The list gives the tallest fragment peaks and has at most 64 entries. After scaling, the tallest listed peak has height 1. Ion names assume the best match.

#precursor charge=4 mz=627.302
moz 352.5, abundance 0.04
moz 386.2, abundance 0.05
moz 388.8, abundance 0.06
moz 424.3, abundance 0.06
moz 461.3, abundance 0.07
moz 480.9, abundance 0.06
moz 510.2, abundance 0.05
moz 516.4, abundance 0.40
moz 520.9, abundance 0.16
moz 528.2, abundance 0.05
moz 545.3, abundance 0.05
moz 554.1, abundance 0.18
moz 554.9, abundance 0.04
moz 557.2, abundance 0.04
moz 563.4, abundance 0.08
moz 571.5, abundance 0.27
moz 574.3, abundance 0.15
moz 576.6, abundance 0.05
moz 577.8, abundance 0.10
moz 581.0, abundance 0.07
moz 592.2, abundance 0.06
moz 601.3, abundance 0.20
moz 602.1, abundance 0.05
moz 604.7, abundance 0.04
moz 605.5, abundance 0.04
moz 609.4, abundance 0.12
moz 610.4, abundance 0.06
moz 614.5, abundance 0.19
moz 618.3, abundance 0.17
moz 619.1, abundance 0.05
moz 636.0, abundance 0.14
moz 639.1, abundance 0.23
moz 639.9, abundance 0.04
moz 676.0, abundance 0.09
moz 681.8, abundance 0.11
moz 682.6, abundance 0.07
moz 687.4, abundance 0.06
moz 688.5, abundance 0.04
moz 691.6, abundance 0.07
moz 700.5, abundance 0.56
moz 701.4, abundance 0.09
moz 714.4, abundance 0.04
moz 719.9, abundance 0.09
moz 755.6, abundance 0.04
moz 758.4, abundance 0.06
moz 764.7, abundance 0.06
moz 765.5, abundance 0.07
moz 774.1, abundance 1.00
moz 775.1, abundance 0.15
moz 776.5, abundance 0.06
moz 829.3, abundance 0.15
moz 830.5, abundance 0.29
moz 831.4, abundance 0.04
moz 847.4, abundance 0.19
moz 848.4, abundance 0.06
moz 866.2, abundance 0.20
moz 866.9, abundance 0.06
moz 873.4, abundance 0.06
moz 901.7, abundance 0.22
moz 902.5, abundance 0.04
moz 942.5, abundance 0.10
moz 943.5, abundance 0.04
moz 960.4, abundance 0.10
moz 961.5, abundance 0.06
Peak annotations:
m/z 520.9: y9++
m/z 571.5: y10++ +T
m/z 636.0: y11++ +E
m/z 700.5: y12++ +E
m/z 774.1: y13++ +F
m/z 516.4: y13+++
m/z 866.2: y15++ +AI
m/z 577.8: y15+++
m/z 901.7: y16++ +A
m/z 639.1: y17+++ +I
m/z 681.8: y18+++ +Q
m/z 719.9: y19+++ +N
m/z 592.2: b5+
m/z 847.4: b8+ +IAA
m/z 960.4: b9+ +I
m/z 574.3: b5-H2O+
m/z 829.3: b8-H2O+
m/z 942.5: b9-H2O+
m/z 830.5: y14++ or b8-NH3+
m/z 848.4: b8+ 13C
m/z 961.5: b9+ 13C
Peptide call: EGYNQIAAIFEETANNEKEHAK
ID confidence: secure, 99%
Modifications: none
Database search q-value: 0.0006
Organism: Clostridioides difficile
Precursor neutral mass: 2505.179 Da
Order not fixed by the main ion series: E1-Y3, A14-K22

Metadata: Species: Clostridioides difficile 050-P50-2011. The sample: material: cells (cytoplasmic proteome); genotype: wild type; treatment: low iron; dose: 0.2 µM iron; time: exponential growth phase; medium: Clostridium difficile minimal medium (CDMM). Digestion enzyme: trypsin. Fragmentation by CID; spectra measured on LTQ Orbitrap Elite. MS2 resolution: low (0.5 m/z tolerance).